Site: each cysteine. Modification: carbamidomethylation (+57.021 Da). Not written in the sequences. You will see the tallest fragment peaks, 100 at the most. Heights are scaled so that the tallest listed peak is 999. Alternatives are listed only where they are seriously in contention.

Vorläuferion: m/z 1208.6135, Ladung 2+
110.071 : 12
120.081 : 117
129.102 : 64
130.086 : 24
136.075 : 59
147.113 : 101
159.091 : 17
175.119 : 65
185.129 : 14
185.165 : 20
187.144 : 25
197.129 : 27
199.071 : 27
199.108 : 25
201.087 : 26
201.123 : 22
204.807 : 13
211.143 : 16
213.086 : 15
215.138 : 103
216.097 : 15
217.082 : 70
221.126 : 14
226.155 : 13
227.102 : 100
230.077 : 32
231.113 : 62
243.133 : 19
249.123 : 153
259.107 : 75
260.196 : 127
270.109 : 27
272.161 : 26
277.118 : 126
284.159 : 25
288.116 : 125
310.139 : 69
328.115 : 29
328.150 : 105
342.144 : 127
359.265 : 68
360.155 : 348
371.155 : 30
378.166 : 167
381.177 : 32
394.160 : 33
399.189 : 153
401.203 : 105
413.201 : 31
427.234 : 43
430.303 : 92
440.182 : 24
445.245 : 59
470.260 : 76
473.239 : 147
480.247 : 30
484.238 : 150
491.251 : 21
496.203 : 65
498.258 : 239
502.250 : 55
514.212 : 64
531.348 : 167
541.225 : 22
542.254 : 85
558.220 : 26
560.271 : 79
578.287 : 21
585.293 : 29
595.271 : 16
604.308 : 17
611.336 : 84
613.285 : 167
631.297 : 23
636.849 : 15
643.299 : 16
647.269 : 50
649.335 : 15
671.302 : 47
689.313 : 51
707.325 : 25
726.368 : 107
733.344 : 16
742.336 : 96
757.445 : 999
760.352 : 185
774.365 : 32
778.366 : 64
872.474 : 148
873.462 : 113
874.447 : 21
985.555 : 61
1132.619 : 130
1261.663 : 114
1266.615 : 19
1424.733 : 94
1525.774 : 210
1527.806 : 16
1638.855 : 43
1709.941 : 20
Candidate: EFTLSEAITYEFIDPETAVIK - 0.99
Modified residues: none
Chemical formula: C112H170N22O37
Calculated mass: 2415.2097 Da
Mass error: +1.1 ppm
Matched intensity: 71%
Bonds covered: 18 of 20
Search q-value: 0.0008
Measured neutral mass: 2415.212 Da
Residues whose order the peaks leave open: E1-F2, P15-E16
Peak labels: y1 147.11, y2 260.20, y3 359.27, y4 430.30, y5 531.35, y7 757.45, y8 872.47, y9 985.56, y10 1132.62, y11 1261.66, y12 1424.73, y13 1525.77, y14 1638.86, b2 277.12, b3 378.17, b4 491.25, b5 578.29, b6 707.33, b7 778.37, y1-H2O 129.10, y1-NH3 130.09, b2-H2O 259.11, b3-H2O 360.16, b4-H2O 473.24, b5-H2O 560.27, b6-H2O 689.31, b7-H2O 760.35, a2 249.12, internal AI 185.13, internal TL-CO 187.14, internal TL-H2O 197.13, internal SE-H2O 199.07, internal PE-CO 199.11, internal EA 201.09, internal LS 201.12, internal DP 213.09, internal TL 215.14, internal SE 217.08, internal PE 227.10, internal TAV 272.16, internal PET-H2O 310.14, internal PET 328.15, internal TYE 394.16, internal PETA 399.19, internal LSEA 401.20, internal YEF 440.18, internal PETAV 498.26, internal TYEF 541.23, internal PETAVI 611.34, Imm-F 120.08, Imm-Y 136.08

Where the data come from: Species listed for the study: Spodoptera frugiperda and Trichoplusia ni. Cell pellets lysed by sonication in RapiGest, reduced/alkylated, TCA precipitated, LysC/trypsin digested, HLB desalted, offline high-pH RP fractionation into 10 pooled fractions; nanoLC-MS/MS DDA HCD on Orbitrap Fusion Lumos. The sample: strain: Sf21; material: cells; extract: tryptic peptides, high pH reversed-phase prefractionated; method: MaxQuant Andromeda peak list, HCD FTMS. Proteins were subjected to digestion with trypsin. The peak lists were processed by MaxQuant, which moves fragments of known charge to their 1+ m/z.